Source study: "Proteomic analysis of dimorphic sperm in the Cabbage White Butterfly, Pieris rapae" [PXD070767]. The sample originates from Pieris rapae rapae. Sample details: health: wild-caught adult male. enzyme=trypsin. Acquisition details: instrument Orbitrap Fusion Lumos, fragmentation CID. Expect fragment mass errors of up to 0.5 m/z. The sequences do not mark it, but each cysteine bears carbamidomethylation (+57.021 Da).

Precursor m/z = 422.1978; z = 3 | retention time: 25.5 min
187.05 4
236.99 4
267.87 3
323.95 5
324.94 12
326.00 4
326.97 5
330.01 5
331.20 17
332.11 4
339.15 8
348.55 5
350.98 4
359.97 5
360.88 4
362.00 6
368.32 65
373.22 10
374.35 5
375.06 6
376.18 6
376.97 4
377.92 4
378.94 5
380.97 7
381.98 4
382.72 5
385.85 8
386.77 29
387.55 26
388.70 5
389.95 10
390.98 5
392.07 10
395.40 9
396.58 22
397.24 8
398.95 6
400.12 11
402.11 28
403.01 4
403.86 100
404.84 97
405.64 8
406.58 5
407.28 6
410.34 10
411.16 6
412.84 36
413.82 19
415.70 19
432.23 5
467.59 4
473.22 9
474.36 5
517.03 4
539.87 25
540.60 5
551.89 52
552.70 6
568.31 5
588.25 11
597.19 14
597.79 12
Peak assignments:
y3 +LAK: 331.20
y5 +AA: 473.22
y6 +D: 588.25
y10^2: 539.87
y11^2 +D: 597.19
b2 +AD: 187.05
b6^2: 339.15
b7^2 +D: 396.58
b4 or y4: 402.11
ID: ADKSDCDAALAK - almost certain, 99%
Molecular formula: C50H85N15O21S; Explained intensity: 16%; Residues whose order the peaks leave open: K3-C6, L10-K12